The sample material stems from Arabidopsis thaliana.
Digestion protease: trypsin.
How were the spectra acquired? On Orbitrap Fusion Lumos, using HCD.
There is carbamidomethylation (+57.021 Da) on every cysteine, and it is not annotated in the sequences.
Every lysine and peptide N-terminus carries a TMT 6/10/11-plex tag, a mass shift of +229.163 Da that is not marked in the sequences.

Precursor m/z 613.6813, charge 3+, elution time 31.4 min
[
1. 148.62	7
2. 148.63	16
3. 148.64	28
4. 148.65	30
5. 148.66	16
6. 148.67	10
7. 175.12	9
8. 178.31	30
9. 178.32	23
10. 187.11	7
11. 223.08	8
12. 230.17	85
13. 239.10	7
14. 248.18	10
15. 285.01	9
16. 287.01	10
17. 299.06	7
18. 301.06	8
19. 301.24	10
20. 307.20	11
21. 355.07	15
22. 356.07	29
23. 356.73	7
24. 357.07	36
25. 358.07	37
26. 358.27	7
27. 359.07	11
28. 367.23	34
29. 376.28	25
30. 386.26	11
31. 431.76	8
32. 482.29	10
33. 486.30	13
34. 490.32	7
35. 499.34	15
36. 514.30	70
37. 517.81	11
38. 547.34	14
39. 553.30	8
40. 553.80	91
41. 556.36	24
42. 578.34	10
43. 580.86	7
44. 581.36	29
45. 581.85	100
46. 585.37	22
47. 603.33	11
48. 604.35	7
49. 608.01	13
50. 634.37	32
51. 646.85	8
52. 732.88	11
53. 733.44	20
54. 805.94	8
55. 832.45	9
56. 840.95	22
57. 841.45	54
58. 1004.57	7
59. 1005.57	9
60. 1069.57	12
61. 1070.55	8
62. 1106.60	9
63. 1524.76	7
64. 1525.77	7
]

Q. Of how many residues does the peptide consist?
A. Length: 11 residues.

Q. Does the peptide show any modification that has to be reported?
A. Nope.

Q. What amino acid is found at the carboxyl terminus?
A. Residue: lysine (K).

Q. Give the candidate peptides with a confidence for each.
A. KGMSEDVSGNK
Posterior probability: 99%

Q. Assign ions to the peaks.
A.
* 230.17 = tag ion
* 358.27 = y1-H2O
* 376.28 = y1
* 431.76 = b4++
* 490.32 = y2
* 547.34 = y3
* 553.80 = b6++
* 603.33 = b7++
* 608.01 = parent-NH3+++
* 634.37 = y4
* 646.85 = b8++
* 733.44 = y5
* 1106.60 = b6

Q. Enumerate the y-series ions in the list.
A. y1, y2, y3, y4 and y5.